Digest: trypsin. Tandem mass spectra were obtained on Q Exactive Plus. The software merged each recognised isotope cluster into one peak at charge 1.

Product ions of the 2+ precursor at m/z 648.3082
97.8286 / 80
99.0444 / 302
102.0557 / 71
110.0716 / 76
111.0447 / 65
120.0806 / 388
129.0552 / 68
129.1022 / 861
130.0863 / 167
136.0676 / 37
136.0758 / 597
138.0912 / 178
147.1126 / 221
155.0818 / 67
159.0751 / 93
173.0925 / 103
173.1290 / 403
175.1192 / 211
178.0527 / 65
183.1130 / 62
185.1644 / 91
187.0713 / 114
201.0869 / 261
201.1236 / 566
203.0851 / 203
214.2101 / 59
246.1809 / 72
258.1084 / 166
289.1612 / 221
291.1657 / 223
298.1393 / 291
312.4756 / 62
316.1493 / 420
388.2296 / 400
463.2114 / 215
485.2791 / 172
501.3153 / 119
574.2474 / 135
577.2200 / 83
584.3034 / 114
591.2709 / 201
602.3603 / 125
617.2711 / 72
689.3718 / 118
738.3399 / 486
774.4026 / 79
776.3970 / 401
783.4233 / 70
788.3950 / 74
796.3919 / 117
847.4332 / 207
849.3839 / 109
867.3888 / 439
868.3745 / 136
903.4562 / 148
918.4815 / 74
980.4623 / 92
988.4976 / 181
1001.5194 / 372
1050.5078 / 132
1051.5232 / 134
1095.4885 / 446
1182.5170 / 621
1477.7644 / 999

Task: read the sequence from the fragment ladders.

The precursor sits at m/z 648.3082 with charge 2+, so the neutral mass is 1294.602 Da.

Beginning at water plus a proton (19.018), read the y ions from the C-terminus:
y1 147.1126: +128.0948 = K
y3 291.1657: +144.0531 = a gap that may be G + S (this step gives no order)
y5 463.2114: +172.0457 = a gap that may be D + G (this step gives no order)
y6 591.2709: +128.0595 = Q
y7 738.3399: +147.0690 = F
y8 867.3888: +129.0489 = E
y9 980.4623: +113.0735 = L/I
y10 1095.4885: +115.0262 = D
y11 1182.5170: +87.0285 = S
MH+ minus the last y ion: 113.09 = L/I

b series, N-terminal residue first, counted from a proton (1.007):
b2 201.1236: +200.1163 = a gap that may be L/I + S, or T + V (this step gives no order)
b3 316.1493: +115.0257 = D

These steps get as far as LSDLEFQ[172.0457 Da][144.0531 Da]K, leaving the gaps open. L = Leu or Ile.

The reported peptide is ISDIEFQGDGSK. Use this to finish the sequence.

The gap of 172.0457 is GD, calculated 172.048.
The gap of 144.0531 is GS, calculated 144.053.
The peptide's calculated mass is 1294.604 Da.

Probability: 0.99
Peaks accounted for: 129.1022 [y1-H2O] | 1182.5170 [y11] | 201.1236 [b2] | 738.3399 [y7] | 1095.4885 [y10] | 867.3888 [y8] | 316.1493 [b3] | 173.1290 [a2] | 120.0806 [immonium F] | 298.1393 [b3-H2O] | 291.1657 [y3] | 147.1126 [y1] | 463.2114 [y5] | 591.2709 [y6] | 130.0863 [y1-NH3] | 574.2474 [y6-NH3] | 849.3839 [y8-H2O] | 980.4623 [y9] | 102.0557 [immonium E] | 183.1130 [b2-H2O]